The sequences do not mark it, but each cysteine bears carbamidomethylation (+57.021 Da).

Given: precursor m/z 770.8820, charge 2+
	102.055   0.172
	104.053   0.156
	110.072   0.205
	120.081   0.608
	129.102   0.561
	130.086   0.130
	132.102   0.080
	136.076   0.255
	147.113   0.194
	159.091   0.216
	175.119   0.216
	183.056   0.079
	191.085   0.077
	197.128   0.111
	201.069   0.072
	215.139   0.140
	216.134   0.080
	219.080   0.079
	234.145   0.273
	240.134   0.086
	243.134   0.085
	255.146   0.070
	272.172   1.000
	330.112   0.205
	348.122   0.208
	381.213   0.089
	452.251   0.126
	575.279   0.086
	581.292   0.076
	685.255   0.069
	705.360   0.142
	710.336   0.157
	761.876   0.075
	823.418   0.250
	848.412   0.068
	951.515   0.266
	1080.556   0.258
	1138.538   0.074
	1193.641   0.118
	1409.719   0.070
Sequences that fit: {"MSELEKLEEAFSK": "99%"}
Modified residues: none; Formula: C67H109N15O24S; Calculated mass: 1539.7491 Da; Precursor error: +0.3 ppm; Matched intensity: 64%; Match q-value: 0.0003; Source protein: Filamin-A-interacting protein 1 (FILIP1, Q7Z7B0); Protein positions: 432-444; Measured neutral mass: 1539.749 Da; Order taken from the database: none
Assignments:
	102.055   0.172 imm(E)
	104.053   0.156 imm(M)
	110.072   0.205 unassigned
	120.081   0.608 imm(F)
	129.102   0.561 y1-H2O
	130.086   0.130 y1-NH3
	132.102   0.080 unassigned
	136.076   0.255 unassigned
	147.113   0.194 y1
	159.091   0.216 unassigned
	175.119   0.216 unassigned
	183.056   0.079 unassigned
	191.085   0.077 a2
	197.128   0.111 unassigned
	201.069   0.072 b2-H2O
	215.139   0.140 int(EL-CO)
	216.134   0.080 y2-H2O
	219.080   0.079 b2
	234.145   0.273 y2
	240.134   0.086 unassigned
	243.134   0.085 int(EL)
	255.146   0.070 unassigned
	272.172   1.000 unassigned
	330.112   0.205 b3-H2O
	348.122   0.208 b3
	381.213   0.089 y3
	452.251   0.126 y4
	575.279   0.086 unassigned
	581.292   0.076 y5
	685.255   0.069 unassigned
	705.360   0.142 y12^2
	710.336   0.157 y6
	761.876   0.075 parent-H2O^2
	823.418   0.250 y7
	848.412   0.068 unassigned
	951.515   0.266 y8
	1080.556   0.258 y9
	1138.538   0.074 unassigned
	1193.641   0.118 y10
	1409.719   0.070 y12

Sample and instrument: Organism of origin: Homo sapiens. Conditions of this sample: material: right atrium biopsy; clinical group: mitral valve regurgitation; fraction: 10. The peptides come from proteins digested with trypsin. Spectra were acquired by HCD fragmentation; the instrument was Q Exactive.